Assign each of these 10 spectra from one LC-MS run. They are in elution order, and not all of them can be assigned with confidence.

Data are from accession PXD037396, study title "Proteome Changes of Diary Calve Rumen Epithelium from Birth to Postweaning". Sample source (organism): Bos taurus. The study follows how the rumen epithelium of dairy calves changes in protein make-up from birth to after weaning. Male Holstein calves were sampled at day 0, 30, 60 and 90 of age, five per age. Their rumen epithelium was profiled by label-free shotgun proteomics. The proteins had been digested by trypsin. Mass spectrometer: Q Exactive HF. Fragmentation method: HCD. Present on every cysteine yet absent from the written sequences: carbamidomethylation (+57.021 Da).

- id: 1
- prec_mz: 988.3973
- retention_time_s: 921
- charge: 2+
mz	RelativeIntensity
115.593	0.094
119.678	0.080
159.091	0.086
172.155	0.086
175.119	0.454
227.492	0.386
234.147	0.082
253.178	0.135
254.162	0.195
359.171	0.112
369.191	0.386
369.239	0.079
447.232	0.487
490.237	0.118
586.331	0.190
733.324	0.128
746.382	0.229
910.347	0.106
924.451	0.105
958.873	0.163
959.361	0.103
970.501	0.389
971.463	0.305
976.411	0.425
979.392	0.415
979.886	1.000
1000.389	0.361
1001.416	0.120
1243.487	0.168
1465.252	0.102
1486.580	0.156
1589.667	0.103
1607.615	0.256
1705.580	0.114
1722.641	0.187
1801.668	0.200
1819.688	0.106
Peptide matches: {"RPDEEEEDNEGGEWER": "strong, 90%"}
Annotated peaks: 159.091 = immonium W, 175.119 = y1+, 254.162 = b2+, 369.191 = b3+, 490.237 = y3+, 733.324 = y6+, 910.347 = y15++, 976.411 = y8+, 979.392 = precursor-H2O++, 979.886 = precursor-NH3++, 1000.389 = b8+, 1243.487 = b10+, 1486.580 = b13+, 1607.615 = y13+, 1722.641 = y14+, 1801.668 = b15+, 1819.688 = y15+

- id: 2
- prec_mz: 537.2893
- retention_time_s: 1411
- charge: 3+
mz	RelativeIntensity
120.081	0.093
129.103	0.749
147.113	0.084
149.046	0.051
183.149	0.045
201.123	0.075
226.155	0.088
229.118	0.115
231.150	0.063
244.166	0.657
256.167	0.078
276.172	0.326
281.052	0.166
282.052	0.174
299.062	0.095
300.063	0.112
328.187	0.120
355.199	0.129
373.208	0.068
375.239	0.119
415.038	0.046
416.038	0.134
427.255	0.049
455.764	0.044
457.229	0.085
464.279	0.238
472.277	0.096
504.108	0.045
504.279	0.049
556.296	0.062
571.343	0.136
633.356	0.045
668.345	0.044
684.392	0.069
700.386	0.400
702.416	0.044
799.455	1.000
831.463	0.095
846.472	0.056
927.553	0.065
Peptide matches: unknown

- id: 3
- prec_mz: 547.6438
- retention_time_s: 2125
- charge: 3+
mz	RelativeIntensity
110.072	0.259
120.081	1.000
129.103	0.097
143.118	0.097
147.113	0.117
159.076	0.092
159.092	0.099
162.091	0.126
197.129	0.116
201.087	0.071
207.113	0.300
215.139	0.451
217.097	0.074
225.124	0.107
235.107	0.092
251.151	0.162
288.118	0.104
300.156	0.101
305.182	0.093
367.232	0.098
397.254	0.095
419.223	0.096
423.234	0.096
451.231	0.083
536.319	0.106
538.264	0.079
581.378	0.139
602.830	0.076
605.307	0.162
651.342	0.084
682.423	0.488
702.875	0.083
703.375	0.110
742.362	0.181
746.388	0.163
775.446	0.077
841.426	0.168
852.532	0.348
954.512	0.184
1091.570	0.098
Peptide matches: unknown
A peptide near this m/z would explain some peaks: FSAELHLVHWNSAK/3 at m/z 546.95, with 147.113 = y1+, 235.107 = b2+, 305.182 = y3+, 419.223 = y4+, 605.307 = y5+, 742.362 = y6+, 841.426 = y7+, 954.512 = y8+, 1091.570 = y9+

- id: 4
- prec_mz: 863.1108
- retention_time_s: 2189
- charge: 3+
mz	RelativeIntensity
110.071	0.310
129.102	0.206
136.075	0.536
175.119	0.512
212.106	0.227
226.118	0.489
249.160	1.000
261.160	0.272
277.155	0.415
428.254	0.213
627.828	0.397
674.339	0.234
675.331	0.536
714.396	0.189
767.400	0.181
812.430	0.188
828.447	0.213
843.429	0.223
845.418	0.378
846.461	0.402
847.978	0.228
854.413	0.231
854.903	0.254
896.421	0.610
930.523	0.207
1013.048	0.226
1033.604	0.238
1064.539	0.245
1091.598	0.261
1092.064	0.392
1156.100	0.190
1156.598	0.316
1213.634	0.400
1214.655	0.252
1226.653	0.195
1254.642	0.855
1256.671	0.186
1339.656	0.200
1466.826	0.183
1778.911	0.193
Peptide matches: {"YLEGTGCIAGVLVPAKDEPGRQEK": "weak, 60%"}
Annotated peaks: 129.102 = y1-H2O+, 136.075 = immonium Y, 249.160 = a2+, 277.155 = b2+, 627.828 = y11++, 714.396 = y6+, 843.429 = y7+, 1156.100 = y22++, 1156.598 = b22++, 1254.642 = y11+

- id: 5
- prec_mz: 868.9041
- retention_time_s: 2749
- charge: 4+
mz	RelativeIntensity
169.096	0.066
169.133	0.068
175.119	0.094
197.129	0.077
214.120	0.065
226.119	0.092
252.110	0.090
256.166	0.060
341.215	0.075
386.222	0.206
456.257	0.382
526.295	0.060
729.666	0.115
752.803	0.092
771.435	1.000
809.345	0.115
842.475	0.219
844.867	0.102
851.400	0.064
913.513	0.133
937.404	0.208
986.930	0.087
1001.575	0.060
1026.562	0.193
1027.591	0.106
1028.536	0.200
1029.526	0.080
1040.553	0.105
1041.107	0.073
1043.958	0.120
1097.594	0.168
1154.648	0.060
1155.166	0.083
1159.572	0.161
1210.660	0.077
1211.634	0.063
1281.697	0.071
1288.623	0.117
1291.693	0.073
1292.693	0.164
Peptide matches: {"NHEEEMKEFSNQLAGQVNVEMDAAPAVDLTR": "strong, 90%"}
Annotated peaks: 169.096 = internal AP, 175.119 = y1+, 214.120 = internal VN, 252.110 = b2+, 386.222 = y7++, 771.435 = y7+, 842.475 = y8+, 913.513 = y9+, 1028.536 = y10+, 1159.572 = y11+, 1288.623 = y12+

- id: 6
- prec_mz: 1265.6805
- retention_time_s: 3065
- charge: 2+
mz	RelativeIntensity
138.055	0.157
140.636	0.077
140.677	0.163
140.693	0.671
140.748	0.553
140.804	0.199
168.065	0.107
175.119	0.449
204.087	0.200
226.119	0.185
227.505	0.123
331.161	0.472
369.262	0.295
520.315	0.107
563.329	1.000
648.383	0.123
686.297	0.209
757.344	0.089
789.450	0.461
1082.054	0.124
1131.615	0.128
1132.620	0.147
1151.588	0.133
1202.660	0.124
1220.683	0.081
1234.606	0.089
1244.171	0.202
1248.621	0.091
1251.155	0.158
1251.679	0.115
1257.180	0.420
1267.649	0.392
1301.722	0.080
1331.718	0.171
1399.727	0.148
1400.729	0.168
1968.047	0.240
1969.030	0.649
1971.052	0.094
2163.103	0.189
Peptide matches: {"VLRPGSSASLTCVAPLSGVDFQLR": "strong, 90%"}
Annotated peaks: 175.119 = y1+, 369.262 = b3+, 563.329 = y4+, 1131.615 = y10+, 1132.620 = y10+ iso1, 1202.660 = y11+, 1257.180 = precursor-NH3++, 1301.722 = y12+, 1399.727 = b14+, 1400.729 = b14+ iso1, 1968.047 = b20+

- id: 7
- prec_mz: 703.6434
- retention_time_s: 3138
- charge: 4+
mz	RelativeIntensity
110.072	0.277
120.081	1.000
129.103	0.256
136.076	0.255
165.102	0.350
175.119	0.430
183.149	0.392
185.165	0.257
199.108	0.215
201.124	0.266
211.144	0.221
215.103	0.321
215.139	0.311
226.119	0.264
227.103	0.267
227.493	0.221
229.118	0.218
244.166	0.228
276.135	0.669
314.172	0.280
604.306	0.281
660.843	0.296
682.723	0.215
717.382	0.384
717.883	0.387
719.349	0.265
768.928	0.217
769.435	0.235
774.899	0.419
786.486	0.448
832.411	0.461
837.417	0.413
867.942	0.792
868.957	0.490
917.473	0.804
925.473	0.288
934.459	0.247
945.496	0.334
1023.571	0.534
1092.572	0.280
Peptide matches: {"AGPLVEAQPNVDKLVEDHLAVQSLIR": "weak, 60%"}
Annotated peaks: 110.072 = immonium H, 175.119 = y1+, 226.119 = b3+, 682.723 = y18+++, 786.486 = y7+, 1023.571 = y18++

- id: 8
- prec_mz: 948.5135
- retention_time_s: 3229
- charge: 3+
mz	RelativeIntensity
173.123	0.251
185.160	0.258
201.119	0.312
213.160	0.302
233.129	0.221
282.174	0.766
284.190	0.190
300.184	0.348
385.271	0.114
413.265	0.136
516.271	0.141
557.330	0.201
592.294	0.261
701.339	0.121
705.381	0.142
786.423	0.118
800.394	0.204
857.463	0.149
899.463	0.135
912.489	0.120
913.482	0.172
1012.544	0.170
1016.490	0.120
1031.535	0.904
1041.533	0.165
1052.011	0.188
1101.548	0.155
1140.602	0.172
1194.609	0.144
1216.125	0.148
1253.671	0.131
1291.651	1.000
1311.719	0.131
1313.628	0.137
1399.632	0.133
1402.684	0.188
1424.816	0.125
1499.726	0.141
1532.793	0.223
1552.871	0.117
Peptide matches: {"ISVIVEAVYTHVLQPYPTQITQSEK": "strong, 90%"}
Annotated peaks: 516.271 = y9++, 592.294 = y5+, 705.381 = y6+, 1031.535 = y9+, 1194.609 = y10+, 1216.125 = y21++, 1291.651 = y11+, 1311.719 = b12+, 1402.684 = y12-NH3+, 1424.816 = b13+, 1532.793 = y13+, 1552.871 = b14+

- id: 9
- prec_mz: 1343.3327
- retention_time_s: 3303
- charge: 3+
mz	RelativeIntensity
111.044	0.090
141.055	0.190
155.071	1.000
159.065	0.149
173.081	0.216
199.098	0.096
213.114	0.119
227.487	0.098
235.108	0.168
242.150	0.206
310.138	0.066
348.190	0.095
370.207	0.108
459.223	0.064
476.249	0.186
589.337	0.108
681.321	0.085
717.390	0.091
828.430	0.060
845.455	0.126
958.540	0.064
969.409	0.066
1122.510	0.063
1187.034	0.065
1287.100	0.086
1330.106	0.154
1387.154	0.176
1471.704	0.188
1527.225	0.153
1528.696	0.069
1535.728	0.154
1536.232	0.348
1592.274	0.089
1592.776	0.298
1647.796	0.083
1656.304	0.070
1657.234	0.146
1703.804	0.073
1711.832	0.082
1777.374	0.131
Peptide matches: {"YALQLQQIQGLISSIEAQLSELRSEMECQNQEYK": "strong, 90%"}
Annotated peaks: 235.108 = b2+, 348.190 = b3+, 370.207 = internal QLQ, 459.223 = b4-NH3+, 476.249 = b4+, 589.337 = b5+, 681.321 = y5+, 717.390 = b6+, 828.430 = b7-NH3+, 845.455 = b7+, 958.540 = b8+, 969.409 = y7+, 1330.106 = y22++, 1471.704 = y25++, 1527.225 = y26-NH3++, 1535.728 = y26++, 1536.232 = y26++ iso1, 1592.274 = y27++, 1592.776 = y27++ iso1, 1647.796 = y28-NH3++, 1656.304 = y28++, 1711.832 = y29-NH3++

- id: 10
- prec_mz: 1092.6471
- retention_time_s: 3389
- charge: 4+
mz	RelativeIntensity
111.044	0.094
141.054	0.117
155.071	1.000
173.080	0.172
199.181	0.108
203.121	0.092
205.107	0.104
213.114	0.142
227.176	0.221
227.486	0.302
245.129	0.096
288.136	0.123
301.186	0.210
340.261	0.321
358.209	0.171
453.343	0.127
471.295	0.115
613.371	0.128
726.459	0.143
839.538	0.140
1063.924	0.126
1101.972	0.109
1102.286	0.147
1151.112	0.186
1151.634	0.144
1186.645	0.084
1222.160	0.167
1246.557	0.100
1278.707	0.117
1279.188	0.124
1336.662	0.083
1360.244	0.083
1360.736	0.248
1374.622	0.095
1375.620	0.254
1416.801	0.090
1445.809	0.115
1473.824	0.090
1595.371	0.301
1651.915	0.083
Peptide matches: {"MVGVLLLLLLLPFLLYIAAPQIRKMLSSGVCTSTIQLPGK": "strong, 90%"}
Annotated peaks: 203.121 = a2+, 288.136 = b3+, 301.186 = y3+, 340.261 = internal LLL, 358.209 = internal LPF, 453.343 = internal LLLL, 471.295 = internal LLPF, 613.371 = b6+, 726.459 = b7+, 839.538 = b8+, 1063.924 = y29+++, 1151.112 = y21++, 1186.645 = y22++, 1222.160 = y23++, 1278.707 = y24++, 1360.244 = y25++, 1360.736 = y25++ iso1, 1416.801 = y26++, 1595.371 = y29++, 1651.915 = y30++